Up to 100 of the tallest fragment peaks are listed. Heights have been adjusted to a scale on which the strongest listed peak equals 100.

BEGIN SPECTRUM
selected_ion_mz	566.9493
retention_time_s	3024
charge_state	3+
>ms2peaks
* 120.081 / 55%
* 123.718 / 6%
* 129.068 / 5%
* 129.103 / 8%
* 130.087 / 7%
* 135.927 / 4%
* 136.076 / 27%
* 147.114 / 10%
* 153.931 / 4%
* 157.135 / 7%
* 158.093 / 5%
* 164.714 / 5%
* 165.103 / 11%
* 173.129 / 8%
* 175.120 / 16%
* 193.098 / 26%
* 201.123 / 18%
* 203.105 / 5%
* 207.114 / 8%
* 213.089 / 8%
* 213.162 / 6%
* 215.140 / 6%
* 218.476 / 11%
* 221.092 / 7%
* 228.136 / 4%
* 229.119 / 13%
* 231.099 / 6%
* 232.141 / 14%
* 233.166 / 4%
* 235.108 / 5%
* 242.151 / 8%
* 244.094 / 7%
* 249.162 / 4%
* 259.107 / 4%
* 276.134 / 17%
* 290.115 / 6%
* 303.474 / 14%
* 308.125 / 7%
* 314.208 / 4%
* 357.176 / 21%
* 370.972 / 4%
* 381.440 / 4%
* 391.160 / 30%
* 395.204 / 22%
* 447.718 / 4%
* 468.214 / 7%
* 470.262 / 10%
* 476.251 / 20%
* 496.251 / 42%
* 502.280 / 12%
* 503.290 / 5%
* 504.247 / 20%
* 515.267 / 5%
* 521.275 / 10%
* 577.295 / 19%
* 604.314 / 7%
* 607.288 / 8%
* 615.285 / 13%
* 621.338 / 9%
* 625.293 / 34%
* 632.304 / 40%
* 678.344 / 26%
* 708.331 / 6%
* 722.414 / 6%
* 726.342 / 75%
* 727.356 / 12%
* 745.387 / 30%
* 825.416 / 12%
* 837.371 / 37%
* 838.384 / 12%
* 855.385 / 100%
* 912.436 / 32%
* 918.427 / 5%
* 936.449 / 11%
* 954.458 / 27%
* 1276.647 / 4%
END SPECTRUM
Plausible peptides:
* FQDIQIVETETYGR [confident]
Chemical formula: C75H115N19O26
Calculated mass: 1697.8261 Da
Mass error: +0.0 ppm
Backbone bonds with an ion: 12 of 13
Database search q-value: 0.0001
Protein's organism: Drosophila melanogaster
Measured neutral mass: 1697.826 Da
Order not fixed by the main ion series: F1-Q2
Ion assignments:
- y1, 175.120
- y2, 232.141
- y3, 395.204
- y4, 496.251
- y5, 625.293
- y6, 726.342
- y7, 855.385
- y8, 954.458
- b2, 276.134
- b3, 391.160
- b4, 504.247
- b5, 632.304
- b6, 745.387
- y1-NH3, 158.093
- y5-H2O, 607.288
- y6-H2O, 708.331
- y7-H2O, 837.371
- y8-H2O, 936.449
- b2-NH3, 259.107
- b5-NH3, 615.285
- a4, 476.251
- internal YG-CO, 193.098
- internal DI-CO, 201.123
- internal ET-H2O, 213.089
- internal IV, 213.162
- internal YG, 221.092
- internal DI, 229.119
- internal ET, 231.099
- internal IQ, 242.151
- internal QD, 244.094
- internal QDI, 357.176
- internal DIQI, 470.262
- immonium F, 120.081
- immonium Y, 136.076

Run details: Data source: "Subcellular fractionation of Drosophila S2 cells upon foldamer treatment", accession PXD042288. Derived from Drosophila melanogaster. Conditions of this sample: material: cultured cells; medium: Schneider's Drosophila medium; time: 48 h. Protease: trypsin. Instrument: Q Exactive HF (fragmentation by HCD).